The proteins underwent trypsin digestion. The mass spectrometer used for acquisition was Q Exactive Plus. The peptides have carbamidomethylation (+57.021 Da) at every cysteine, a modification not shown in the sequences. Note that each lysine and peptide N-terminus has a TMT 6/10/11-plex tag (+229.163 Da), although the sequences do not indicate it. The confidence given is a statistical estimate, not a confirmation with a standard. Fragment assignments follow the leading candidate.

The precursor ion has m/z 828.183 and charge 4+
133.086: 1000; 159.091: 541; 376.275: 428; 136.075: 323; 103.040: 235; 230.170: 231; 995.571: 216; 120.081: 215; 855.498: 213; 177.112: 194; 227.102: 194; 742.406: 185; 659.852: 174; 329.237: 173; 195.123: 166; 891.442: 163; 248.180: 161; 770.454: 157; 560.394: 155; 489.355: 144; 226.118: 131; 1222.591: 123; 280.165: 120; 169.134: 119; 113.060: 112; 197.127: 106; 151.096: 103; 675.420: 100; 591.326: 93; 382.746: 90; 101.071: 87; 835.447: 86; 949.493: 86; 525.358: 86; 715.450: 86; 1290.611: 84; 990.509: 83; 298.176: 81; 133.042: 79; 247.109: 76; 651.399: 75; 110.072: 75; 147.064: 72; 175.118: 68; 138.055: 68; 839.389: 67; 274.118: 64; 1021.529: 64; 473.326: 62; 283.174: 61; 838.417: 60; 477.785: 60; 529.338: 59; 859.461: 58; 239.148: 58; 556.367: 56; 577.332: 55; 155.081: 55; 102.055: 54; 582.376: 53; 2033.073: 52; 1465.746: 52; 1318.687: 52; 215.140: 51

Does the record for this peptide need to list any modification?
Nope.

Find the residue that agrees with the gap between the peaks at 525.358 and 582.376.
Between the peaks lies a gap of 57.018, matching glycine (G), for which the residue mass is 57.021.

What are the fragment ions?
[(376.275, "y1"), (489.355, "y2"), (560.394, "y3"), (675.420, "y4"), (835.447, "y5"), (949.493, "y6"), (1222.591, "y8"), (329.237, "b1"), (525.358, "b3"), (582.376, "b4"), (742.406, "b5"), (855.498, "b6"), (1318.687, "b10"), (1465.746, "b11"), (280.165, "int PVT-H2O"), (298.176, "int PVT"), (102.055, "imm. E"), (120.081, "imm. F"), (133.042, "imm. C(cam)"), (136.075, "imm. Y"), (159.091, "imm. W"), (230.170, "cleaved tag")]

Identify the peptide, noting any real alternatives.
VPVGCLVSNYFPEPVTVSWNCDALK (prob. 99%)

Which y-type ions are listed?
y1, y2, y3, y4, y5, y6 and y8.

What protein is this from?
Immunoglobulin heavy constant mu (IGHM, H9GZQ9), residues 152 to 176.

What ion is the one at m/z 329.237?
mz=329.237; ion=b1; description=the first residue (V), charge 1+

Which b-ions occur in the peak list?
b1, b3, b4, b5, b6, b10 and b11.